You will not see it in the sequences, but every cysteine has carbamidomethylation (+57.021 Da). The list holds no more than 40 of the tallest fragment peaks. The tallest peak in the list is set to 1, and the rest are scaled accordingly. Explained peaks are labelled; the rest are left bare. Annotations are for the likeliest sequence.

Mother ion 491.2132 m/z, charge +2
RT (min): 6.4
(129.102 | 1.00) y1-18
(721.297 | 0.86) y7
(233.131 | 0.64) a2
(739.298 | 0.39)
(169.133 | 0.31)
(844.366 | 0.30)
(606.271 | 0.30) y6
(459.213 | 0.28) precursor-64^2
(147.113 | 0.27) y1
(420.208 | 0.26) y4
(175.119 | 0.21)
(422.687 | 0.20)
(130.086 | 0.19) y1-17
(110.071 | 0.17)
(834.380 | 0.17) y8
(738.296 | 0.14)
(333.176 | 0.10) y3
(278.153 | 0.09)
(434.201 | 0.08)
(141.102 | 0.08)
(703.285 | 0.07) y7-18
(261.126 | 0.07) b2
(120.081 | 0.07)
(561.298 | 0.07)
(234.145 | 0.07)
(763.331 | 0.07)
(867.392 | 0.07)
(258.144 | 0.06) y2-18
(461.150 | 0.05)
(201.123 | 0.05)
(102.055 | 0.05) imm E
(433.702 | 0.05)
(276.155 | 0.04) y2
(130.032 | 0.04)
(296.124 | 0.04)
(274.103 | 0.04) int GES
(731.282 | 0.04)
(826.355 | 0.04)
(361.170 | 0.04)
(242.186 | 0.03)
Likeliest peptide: M[+15.9949]IDGESGEK
Match confidence: almost certain
Modified residues: oxidation on M1
Chemical formula: C38H64N10O18S
Matched intensity: 62%
Cleavages seen: 7 of 8
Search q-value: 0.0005
Measured neutral mass: 980.412 Da
Order not fixed by the main ion series: G4-E5

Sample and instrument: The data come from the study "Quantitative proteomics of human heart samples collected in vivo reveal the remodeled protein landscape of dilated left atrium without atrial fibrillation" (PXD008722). Species of origin: Homo sapiens. Experimental condition: material: right atrium biopsy; clinical group: mitral valve regurgitation; fraction: 4. The peptides result from digestion with trypsin. Which instrument and fragmentation? Q Exactive and HCD.